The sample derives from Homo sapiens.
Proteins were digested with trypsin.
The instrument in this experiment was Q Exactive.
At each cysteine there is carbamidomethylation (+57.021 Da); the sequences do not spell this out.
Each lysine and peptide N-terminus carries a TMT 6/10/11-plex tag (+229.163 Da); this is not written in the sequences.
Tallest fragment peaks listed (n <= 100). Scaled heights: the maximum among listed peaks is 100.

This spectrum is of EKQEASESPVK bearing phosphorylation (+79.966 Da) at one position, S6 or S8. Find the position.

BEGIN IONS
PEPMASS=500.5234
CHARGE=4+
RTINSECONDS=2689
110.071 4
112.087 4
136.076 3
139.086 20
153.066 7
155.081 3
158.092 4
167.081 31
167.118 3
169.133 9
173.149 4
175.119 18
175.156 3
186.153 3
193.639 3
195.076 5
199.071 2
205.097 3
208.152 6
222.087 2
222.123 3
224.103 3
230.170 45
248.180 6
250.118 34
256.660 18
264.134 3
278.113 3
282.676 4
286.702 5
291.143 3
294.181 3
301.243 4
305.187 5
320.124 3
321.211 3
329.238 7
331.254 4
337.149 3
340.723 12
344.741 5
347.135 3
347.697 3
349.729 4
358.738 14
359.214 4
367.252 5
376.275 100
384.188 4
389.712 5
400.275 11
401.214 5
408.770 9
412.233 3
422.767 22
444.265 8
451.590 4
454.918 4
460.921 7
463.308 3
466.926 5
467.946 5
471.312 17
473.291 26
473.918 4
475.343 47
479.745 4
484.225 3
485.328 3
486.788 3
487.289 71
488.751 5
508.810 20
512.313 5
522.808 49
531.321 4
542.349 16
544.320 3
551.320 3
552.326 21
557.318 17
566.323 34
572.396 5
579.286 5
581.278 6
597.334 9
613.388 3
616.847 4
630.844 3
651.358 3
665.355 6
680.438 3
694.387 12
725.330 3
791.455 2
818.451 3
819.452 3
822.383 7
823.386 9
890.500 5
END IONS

b6++ at 566.323 and b7++ at 630.844: consistent with S8, not with S6. The modified site is S8, giving EKQEASES(ph)PVK.

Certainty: 0.95
Peak labels: 230.170 -> cleaved tag, 286.702 -> y3++, 321.211 -> y4-H3PO4++, 349.729 -> b2-H2O++, 358.738 -> b2++, 359.214 -> b1, 376.275 -> y1, 422.767 -> b3++, 475.343 -> y2, 487.289 -> b4++, 522.808 -> b5++, 557.318 -> b6-H2O++, 566.323 -> b6++, 572.396 -> y3, 630.844 -> b7++, 665.355 -> b8-H3PO4++